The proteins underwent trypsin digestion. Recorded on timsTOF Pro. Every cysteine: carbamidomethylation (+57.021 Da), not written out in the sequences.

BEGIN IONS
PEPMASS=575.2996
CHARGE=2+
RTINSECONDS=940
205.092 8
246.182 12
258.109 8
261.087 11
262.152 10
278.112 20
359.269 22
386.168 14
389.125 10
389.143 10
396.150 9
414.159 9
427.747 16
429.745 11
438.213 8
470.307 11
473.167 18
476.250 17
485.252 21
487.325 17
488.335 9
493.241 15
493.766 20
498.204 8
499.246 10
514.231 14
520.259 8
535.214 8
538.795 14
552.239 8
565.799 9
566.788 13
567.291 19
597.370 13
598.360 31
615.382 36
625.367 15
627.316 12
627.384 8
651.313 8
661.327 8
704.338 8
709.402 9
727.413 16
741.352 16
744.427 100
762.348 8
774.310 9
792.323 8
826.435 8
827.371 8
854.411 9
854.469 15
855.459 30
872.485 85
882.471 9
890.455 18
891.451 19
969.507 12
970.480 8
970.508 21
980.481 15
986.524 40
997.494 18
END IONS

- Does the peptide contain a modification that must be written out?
  No.

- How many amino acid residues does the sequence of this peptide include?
  A total of 9 residues.

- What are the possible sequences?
  YNQEQQLVK (0.99)

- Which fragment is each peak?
  246.182 y2; 258.109 QE internal; 261.087 b2-NH3; 278.112 b2; 359.269 y3; 386.168 QEQ internal; 389.143 b3-NH3; 485.252 y8-NH3++; 487.325 y4; 493.766 y8++; 535.214 b4; 566.788 parent-NH3++; 598.360 y5-NH3; 615.382 y5; 744.427 y6; 774.310 b6-NH3; 854.469 y7-H2O; 855.459 y7-NH3; 872.485 y7; 969.507 y8-NH3; 986.524 y8

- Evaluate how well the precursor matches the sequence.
  Expected m/z 575.2986; deviation +1.8 ppm.

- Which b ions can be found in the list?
  b2 and b4.

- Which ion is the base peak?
  The annotation at m/z 744.427 is y6, which stands for the last 6 residues (EQQLVK), charge 1+.